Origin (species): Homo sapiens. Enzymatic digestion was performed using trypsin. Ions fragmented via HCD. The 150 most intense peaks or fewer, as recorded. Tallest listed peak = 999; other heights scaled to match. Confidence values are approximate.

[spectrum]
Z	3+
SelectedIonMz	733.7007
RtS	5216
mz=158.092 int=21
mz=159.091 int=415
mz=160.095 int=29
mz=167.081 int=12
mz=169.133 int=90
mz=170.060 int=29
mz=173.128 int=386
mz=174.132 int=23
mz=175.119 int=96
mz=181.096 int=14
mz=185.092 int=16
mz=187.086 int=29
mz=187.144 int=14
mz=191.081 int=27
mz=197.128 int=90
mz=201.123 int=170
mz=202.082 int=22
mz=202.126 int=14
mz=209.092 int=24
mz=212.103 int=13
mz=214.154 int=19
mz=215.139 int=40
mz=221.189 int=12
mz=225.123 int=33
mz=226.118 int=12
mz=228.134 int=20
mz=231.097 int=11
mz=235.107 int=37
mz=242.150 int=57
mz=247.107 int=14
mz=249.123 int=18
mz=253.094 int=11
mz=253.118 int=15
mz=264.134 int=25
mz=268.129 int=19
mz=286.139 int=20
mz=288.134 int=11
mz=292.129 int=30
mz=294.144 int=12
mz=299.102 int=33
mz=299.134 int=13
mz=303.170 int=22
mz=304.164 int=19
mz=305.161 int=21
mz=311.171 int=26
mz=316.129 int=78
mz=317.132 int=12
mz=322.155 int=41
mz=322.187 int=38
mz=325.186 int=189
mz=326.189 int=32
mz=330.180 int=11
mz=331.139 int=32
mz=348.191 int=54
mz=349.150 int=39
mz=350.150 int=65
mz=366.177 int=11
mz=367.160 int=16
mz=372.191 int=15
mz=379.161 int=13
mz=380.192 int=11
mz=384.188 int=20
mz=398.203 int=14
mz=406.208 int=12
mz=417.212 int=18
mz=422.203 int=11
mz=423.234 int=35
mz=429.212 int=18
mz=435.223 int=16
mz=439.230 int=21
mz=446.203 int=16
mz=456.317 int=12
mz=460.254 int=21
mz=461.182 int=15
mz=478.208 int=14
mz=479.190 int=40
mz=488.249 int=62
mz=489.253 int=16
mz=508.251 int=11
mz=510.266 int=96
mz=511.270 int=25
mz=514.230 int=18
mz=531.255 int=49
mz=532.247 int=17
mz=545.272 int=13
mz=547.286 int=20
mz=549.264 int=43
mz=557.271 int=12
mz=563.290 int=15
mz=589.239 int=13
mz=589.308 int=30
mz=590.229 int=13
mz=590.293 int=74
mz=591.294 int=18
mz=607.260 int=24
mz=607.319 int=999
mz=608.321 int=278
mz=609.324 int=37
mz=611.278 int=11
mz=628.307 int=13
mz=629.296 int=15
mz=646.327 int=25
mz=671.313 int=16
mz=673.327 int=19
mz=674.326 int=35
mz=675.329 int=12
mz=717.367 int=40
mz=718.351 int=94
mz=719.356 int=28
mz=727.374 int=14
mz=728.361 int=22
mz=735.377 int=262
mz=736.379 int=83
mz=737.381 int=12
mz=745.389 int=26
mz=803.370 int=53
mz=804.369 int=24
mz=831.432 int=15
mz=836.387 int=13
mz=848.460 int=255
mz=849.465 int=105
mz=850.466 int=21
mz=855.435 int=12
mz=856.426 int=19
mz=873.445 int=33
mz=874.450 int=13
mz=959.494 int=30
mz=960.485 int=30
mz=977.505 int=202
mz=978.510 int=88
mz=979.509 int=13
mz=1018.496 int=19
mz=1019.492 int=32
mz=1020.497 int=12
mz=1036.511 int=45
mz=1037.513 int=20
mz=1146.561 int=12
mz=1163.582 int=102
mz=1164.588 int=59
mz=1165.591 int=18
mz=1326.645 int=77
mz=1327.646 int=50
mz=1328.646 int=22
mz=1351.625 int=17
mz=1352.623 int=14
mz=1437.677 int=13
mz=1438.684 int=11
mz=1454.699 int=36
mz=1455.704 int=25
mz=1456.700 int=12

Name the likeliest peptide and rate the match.
1. SLFSNPVQYWEIQPSTFR	99%

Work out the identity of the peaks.
158.092 (y1-NH3), 159.091 (imm W), 160.095 (imm W isotope), 167.081 (PS-H2O internal), 169.133 (PV-CO internal), 173.128 (a2), 174.132 (a2 isotope), 175.119 (y1), 185.092 (PS internal), 197.128 (PV internal), 201.123 (b2), 202.082 (SN internal), 202.126 (b2 isotope), 212.103 (NP internal), 214.154 (IQ-CO internal), 226.118 (QP internal), 228.134 (VQ internal), 235.107 (FS internal), 242.150 (IQ internal), 249.123 (TF internal), 264.134 (QY-CO internal), 268.129 (PST-H2O internal), 286.139 (PST internal), 288.134 (WE-CO internal), 292.129 (QY internal), 299.134 (SNP internal), 304.164 (y5++), 305.161 (y2-NH3), 311.171 (NPV internal), 316.129 (WE internal), 317.132 (WE internal isotope), 322.155 (YW-CO internal), 322.187 (y2), 325.186 (PVQ internal), 326.189 (PVQ internal isotope), 330.180 (b3-H2O), 331.139 (FSN-H2O internal), 348.191 (b3), 349.150 (FSN internal), 350.150 (YW internal), 398.203 (SNPV internal), 406.208 (y3-NH3), 417.212 (b4-H2O), 423.234 (y3), 429.212 (WEI internal), 435.223 (b4), 439.230 (NPVQ internal), 446.203 (FSNP internal), 461.182 (YWE-H2O internal), 478.208 (QYW internal), 479.190 (YWE internal), 488.249 (PVQY internal), 489.253 (PVQY internal isotope), 510.266 (y4), 511.270 (y4 isotope), 531.255 (b5-H2O), 549.264 (b5), 557.271 (WEIQ internal), 589.308 (y5-H2O), 590.293 (y5-NH3), 591.294 (y5-NH3 isotope), 607.319 (y5), 608.321 (y5 isotope), 609.324 (y5 2nd isotope), 628.307 (b6-H2O), 629.296 (b6-NH3), 674.326 (PVQYW internal), 675.329 (PVQYW internal isotope), 717.367 (y6-H2O), 718.351 (y6-NH3), 719.356 (y6-NH3 isotope), 727.374 (b7-H2O), 728.361 (b7-NH3), 735.377 (y6), 736.379 (y6 isotope), 737.381 (y6 2nd isotope), 745.389 (b7), 803.370 (PVQYWE internal), 804.369 (PVQYWE internal isotope), 831.432 (y7-NH3), 848.460 (y7), 849.465 (y7 isotope), 850.466 (y7 2nd isotope), 855.435 (b8-H2O), 856.426 (b8-NH3), 873.445 (b8), 874.450 (b8 isotope), 959.494 (y8-H2O), 960.485 (y8-NH3), 977.505 (y8), 978.510 (y8 isotope), 979.509 (y8 2nd isotope), 1018.496 (b9-H2O), 1036.511 (b9), 1037.513 (b9 isotope), 1146.561 (y9-NH3), 1163.582 (y9), 1164.588 (y9 isotope), 1165.591 (y9 2nd isotope), 1326.645 (y10), 1327.646 (y10 isotope), 1328.646 (y10 2nd isotope), 1351.625 (b11), 1352.623 (b11 isotope), 1437.677 (y11-NH3), 1438.684 (y11-NH3 isotope), 1454.699 (y11), 1455.704 (y11 isotope), 1456.700 (y11 2nd isotope)

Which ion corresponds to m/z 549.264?
The ion b5 accounts for m/z 549.264: the first 5 residues (SLFSN), charge 1+.

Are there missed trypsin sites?
No missed cleavages.

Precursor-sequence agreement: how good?
The calculated m/z equals 733.7005; accordingly, the error equals +0.3 ppm.

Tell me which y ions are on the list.
y1, y2, y3, y4, y5, y6, y7, y8, y9, y10 and y11.